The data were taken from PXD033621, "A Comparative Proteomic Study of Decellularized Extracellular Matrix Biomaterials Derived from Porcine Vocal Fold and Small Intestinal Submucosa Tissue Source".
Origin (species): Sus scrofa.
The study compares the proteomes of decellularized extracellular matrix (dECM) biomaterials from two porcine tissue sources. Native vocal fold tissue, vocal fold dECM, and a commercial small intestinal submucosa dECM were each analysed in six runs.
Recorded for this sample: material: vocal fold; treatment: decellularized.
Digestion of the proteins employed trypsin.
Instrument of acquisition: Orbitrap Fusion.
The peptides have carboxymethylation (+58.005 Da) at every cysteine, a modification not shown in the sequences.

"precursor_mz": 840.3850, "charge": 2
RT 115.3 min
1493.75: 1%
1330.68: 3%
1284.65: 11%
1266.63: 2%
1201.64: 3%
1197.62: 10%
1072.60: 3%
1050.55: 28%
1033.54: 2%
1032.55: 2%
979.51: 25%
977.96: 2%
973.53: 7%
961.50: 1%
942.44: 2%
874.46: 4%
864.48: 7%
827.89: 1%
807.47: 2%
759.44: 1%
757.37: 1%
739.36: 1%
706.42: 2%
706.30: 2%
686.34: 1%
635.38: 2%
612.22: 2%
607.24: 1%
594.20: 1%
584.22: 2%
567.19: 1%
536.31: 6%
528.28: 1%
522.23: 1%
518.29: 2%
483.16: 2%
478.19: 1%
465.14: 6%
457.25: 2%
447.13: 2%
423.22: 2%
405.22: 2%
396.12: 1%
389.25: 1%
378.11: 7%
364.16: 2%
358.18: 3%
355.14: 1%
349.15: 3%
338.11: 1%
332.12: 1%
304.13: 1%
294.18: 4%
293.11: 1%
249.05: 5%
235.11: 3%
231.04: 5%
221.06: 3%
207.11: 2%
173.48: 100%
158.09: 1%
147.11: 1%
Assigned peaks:
y10+	1050.55
y9+	979.51
y12+	1284.65
y11+	1197.62
b3-H2O+	378.11
y8+	864.48
y4+	536.31
b4-H2O+	465.14
b2+	249.05
b2-H2O+	231.04
y2+	294.18
internal SF	235.11
a2+	221.06
y5+	635.38
internal SF-CO	207.11
y3+	423.22
b4+	483.16
y3-H2O+	405.22
y10-H2O+	1032.55
y6+	706.42
b5-H2O+	612.22
y7+	807.47
y4-H2O+	518.29
y12-H2O+	1266.63
y9-H2O+	961.50
b3+	396.12
y1+	147.11
Peptide: CSFSFAN[Deamidated]GTAVLEFK (99%)
Modified residues: deamidation on N7; Monoisotopic mass: 1678.7549 Da; Mass error: +0.3 ppm; Share of listed intensity explained: 47%; Bond coverage: 13 of 14; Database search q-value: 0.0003; Precursor neutral mass: 1678.755 Da; Order not shown by the fragments: C1-S2